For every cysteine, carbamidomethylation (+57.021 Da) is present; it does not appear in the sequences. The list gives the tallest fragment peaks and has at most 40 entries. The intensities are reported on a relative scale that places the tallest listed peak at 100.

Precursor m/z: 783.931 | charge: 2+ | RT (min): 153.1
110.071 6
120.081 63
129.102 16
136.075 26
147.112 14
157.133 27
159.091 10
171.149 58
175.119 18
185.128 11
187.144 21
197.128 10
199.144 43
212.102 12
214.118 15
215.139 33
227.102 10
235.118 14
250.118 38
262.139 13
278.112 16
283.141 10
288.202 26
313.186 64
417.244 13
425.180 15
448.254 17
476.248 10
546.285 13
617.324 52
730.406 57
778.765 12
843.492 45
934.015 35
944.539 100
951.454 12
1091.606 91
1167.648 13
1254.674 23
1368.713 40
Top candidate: VVNYFTLIAQ(+0.98)EIR - 0.99
Monoisotopic mass: 1565.8453 Da; Explained intensity: 84%; Neutral mass: 1565.847 Da; Order not fixed by the main ion series: none
Fragment ions: y1 175.119 | y2 288.202 | y3 417.244 | y4 546.285 | y5 617.324 | y6 730.406 | y7 843.492 | y8 944.539 | y9 1091.606 | y10 1254.674 | y11 1368.713 | b2 199.144 | b3 313.186 | b4 476.248 | a2 171.149 | a4 448.254 | internal-IA-CO 157.133 | internal-IA 185.128 | internal-TL-CO 187.144 | internal-TL-H2O 197.128 | internal-VN 214.118 | internal-TL 215.139 | internal-NY-CO 250.118 | internal-NY 278.112 | internal-NYF 425.180 | F immonium 120.081 | Y immonium 136.075

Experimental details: Sample conditions: organism: microbial mat metagenome (Epsilon- and Gammaproteobacteria); material: filamentous microbial biofilm; setting: shallow-water marine gas vent, about 3 m depth; extract: total protein, Laemmli buffer and urea, in-gel trypsin digest; method: label-free nanoLC-MS/MS, C18, Q Exactive HF, data-dependent acquisition. Proteins were proteolysed with trypsin.